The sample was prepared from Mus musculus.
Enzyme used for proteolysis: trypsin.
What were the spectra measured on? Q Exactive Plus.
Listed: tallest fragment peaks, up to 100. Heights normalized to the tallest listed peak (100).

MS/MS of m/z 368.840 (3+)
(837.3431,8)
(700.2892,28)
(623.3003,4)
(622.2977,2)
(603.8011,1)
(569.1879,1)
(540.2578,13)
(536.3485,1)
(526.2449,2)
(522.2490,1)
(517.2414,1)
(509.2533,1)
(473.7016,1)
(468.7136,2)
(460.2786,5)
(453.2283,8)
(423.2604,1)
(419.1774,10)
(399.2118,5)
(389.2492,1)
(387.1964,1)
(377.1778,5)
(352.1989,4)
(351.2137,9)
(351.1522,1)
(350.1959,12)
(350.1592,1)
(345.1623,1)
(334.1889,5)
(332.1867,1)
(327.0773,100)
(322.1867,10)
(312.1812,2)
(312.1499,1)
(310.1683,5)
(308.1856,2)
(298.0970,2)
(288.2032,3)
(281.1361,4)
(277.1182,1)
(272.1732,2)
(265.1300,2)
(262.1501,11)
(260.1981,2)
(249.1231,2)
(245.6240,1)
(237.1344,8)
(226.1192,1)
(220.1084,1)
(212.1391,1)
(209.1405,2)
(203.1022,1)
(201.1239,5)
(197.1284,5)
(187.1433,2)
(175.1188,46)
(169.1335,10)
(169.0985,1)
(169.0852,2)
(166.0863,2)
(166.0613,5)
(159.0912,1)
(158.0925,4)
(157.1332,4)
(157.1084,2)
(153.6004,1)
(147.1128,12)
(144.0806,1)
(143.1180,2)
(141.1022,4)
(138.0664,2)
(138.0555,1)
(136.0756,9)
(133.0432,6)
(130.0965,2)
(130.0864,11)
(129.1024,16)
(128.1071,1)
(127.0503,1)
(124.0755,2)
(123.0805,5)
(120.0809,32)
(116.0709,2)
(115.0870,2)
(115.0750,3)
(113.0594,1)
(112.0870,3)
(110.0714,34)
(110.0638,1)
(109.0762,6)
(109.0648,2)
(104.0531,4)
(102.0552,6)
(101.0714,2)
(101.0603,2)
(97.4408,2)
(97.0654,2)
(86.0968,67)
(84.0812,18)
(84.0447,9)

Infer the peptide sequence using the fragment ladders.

With m/z 368.840 and charge 3+, the precursor has a neutral mass of 1103.498 Da.

y series from the C-terminal end, starting value H2O + H+ (19.018):
y1 175.1188: +156.1010 = R
y2 322.1867: +147.0679 = F
y3 453.2283: +131.0416 = M
y4 540.2578: +87.0295 = S
y5 700.2892: +160.0314 = C(+57.02)
y6 837.3431: +137.0539 = H
From the last y ion up to MH+: 267.16 = a gap that this step does not resolve

These steps get as far as <gap 267.16>HC(cam)SMFR, leaving the gaps open.

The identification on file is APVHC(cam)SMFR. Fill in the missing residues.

267.16 Da is APV, whose residues add up to 267.158.
The peptide's calculated mass is 1103.500 Da.

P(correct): 99%
Fragment matches: 175.1188 y1, 322.1867 y2, 453.2283 y3, 540.2578 y4, 700.2892 y5, 837.3431 y6, 419.1774 y6++, 468.7136 y7++, 517.2414 y8++, 345.1623 y8+++, 169.0985 b2, 157.1084 y1-H2O, 158.0925 y1-NH3, 522.2490 y4-H2O, 141.1022 a2, 334.1889 int PVH, 104.0531 M immonium, 110.0714 H immonium, 112.0870 R-NH3 immonium, 120.0809 F immonium, 133.0432 C(cam) immonium